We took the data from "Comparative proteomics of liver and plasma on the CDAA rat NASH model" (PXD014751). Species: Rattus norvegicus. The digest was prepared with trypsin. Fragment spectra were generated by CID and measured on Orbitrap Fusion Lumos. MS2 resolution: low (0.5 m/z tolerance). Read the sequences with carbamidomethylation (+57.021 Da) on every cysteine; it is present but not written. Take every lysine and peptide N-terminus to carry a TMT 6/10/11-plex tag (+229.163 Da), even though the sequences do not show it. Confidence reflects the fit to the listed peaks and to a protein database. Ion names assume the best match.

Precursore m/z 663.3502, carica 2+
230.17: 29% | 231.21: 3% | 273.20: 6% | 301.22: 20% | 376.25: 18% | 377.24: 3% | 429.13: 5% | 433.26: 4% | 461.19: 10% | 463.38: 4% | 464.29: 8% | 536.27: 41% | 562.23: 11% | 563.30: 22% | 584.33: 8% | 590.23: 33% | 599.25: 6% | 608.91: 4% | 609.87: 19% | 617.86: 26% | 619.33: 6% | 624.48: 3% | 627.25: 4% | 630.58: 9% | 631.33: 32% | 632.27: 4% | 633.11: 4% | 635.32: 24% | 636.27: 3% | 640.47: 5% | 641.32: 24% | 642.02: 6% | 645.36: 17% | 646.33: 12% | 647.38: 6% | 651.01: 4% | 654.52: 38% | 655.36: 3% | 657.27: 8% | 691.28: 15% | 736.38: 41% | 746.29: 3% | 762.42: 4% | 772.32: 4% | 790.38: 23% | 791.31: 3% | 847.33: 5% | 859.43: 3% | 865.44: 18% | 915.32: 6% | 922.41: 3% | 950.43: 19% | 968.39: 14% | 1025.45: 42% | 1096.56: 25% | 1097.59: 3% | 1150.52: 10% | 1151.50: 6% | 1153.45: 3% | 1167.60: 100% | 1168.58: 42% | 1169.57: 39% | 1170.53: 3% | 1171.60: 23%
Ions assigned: {"376.25": "y1 +K", "536.27": "y2 +C", "635.32": "y3 +V", "736.38": "y4 +T", "865.44": "y5 +E", "1025.45": "y6 +C", "301.22": "b1 +A", "461.19": "b2 +C", "590.23": "b3 +E", "691.28": "b4 +T", "790.38": "b5 +V", "950.43": "b6 +C", "847.33": "y5-H2O", "772.32": "b5-H2O", "273.20": "a1", "562.23": "a3", "762.42": "a5", "922.41": "a6", "654.52": "prec-H2O^2+", "377.24": "y1 iso1", "636.27": "y3 iso1", "791.31": "b5 iso1"}
Rank 1: ACETVCK
Assignment confidence: almost certain
Mods: only the fixed ones
Monoisotopic mass: 1324.6885 Da
Precursor neutral mass: 1324.686 Da
Order taken from the database: none